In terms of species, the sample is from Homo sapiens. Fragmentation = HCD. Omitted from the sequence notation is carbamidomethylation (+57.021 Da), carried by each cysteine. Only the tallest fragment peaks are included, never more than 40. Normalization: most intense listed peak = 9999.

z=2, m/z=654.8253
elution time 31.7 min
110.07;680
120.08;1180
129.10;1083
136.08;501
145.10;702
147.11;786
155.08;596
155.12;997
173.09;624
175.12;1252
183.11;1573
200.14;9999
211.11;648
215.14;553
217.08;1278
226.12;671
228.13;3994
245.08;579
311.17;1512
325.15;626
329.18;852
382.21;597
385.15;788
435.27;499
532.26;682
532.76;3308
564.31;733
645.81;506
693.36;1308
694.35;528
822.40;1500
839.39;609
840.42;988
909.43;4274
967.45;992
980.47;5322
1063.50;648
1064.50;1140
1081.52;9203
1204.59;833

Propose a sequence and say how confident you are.
  NLTASEEEFLR (firm, 99%)

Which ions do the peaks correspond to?
200.14 [a2+]; 1081.52 [y9+]; 980.47 [y8+]; 909.43 [y7+]; 228.13 [b2+]; 311.17 [b3-H2O+]; 822.40 [y6+]; 693.36 [y5+]; 217.08 [int SE]; 175.12 [y1+]; 120.08 [F immonium]; 329.18 [b3+]; 564.31 [y4+]; 145.10 [int TA-CO]; 532.26 [y9-H2O++]; 211.11 [b2-NH3+]; 1063.50 [y9-H2O+]; 173.09 [int TA]; 382.21 [b4-H2O+]; 155.08 [int TA-H2O]; 215.14 [int LT]; 435.27 [y3+]

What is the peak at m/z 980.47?
m/z 980.47: y8+, the last 8 residues (ASEEEFLR), charge 1+.

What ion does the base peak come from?
Ion: a2+. m/z: 200.14. Corresponds to the first 2 residues (NL), charge 1+, minus CO.

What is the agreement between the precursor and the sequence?
m/z (calc) = 654.8251; error = +0.2 ppm.

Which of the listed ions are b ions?
b2 and b3.